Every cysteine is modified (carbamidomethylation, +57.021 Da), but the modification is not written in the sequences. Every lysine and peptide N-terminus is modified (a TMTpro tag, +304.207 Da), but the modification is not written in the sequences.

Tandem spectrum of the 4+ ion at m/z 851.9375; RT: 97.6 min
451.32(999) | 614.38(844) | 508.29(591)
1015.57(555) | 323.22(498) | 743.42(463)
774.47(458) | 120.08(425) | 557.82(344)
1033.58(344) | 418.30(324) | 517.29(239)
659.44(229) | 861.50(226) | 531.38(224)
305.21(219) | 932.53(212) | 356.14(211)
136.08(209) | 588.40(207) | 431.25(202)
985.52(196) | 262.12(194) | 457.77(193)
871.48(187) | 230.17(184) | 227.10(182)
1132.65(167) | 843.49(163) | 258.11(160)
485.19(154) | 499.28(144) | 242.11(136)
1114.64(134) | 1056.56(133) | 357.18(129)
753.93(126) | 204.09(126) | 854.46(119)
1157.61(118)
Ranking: {"LLGADSATVFNIQEPEEETANQEYK": "99%"}
Modifications: only the fixed ones
Elemental formula: C137[13C]14H236N32[15N]4O52
Calculated monoisotopic mass: 3403.7280 Da
Error: -2.1 ppm
Intensity explained: 75%
Backbone bonds with an ion: 16 of 24
Protein: Palladin (PALLD, Q8WX93)
Protein positions: 936-960
Protein's organism: Homo sapiens
Fragment annotation: y1 at 451.32; y2 at 614.38; b8-H2O at 1015.57; y3 at 743.42; b5 at 774.47; F immonium at 120.08; b8 at 1033.58; b1 at 418.30; b4 at 659.44; b6 at 861.50; b2 at 531.38; cleaved tag at 305.21; b7 at 932.53; internal EPE at 356.14; Y immonium at 136.08; b3 at 588.40; y5 at 985.52; internal FN at 262.12; y4 at 871.48; internal EP at 227.10; b9 at 1132.65; b6-H2O at 843.49; internal QE at 258.11; internal EPEE at 485.19; b9-H2O at 1114.64; y6 at 1056.56; internal LGAD at 357.18; y4-NH3 at 854.46; y7 at 1157.61

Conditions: Species of origin: Homo sapiens. Proteolysis: trypsin. Note that the data were acquired on Orbitrap Exploris 480 with HCD fragmentation.